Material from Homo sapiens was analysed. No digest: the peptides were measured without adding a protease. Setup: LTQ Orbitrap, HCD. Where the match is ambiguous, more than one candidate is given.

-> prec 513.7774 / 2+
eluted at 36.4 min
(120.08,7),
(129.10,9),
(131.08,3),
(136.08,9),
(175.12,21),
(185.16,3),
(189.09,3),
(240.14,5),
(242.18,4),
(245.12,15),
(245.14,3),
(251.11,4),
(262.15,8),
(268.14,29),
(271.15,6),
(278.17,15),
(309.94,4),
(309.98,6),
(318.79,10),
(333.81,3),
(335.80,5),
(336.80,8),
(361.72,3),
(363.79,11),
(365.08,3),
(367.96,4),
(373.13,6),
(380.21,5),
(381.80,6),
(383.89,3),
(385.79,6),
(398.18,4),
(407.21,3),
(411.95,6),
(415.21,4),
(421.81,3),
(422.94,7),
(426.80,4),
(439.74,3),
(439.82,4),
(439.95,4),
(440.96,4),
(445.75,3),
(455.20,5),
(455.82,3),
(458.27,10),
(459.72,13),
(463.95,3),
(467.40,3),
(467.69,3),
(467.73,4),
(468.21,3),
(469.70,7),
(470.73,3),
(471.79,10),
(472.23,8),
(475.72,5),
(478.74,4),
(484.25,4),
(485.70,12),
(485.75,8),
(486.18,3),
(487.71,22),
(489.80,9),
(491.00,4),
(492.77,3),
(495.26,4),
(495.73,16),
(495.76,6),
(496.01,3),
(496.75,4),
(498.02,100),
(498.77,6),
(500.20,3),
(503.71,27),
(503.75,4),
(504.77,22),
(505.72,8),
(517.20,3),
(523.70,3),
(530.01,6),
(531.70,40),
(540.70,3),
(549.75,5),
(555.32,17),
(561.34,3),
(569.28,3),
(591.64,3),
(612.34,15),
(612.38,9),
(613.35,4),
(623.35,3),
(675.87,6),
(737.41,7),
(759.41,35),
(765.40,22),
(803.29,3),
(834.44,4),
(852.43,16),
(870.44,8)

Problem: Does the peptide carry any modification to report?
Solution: Yes, it has cyclisation to pyroglutamate on the N-terminus.

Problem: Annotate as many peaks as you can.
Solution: y1 175.12 | y2 262.15 | y4 458.27 | y5 555.32 | y5²⁺ 278.17 | y7 759.41 | y7²⁺ 380.21 | b2 268.14 | b3 415.21 | b4 472.23 | b5 569.28 | b7 765.40 | b8 852.43 | y2-NH3 245.12 | b2-NH3 251.11 | b3-NH3 398.18 | b4-NH3 455.20 | a2 240.14 | a7 737.41 | prec-H2O²⁺ 504.77 | immonium F 120.08

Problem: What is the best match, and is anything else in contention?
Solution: (-17.03)-QRFGPPVSR - 99%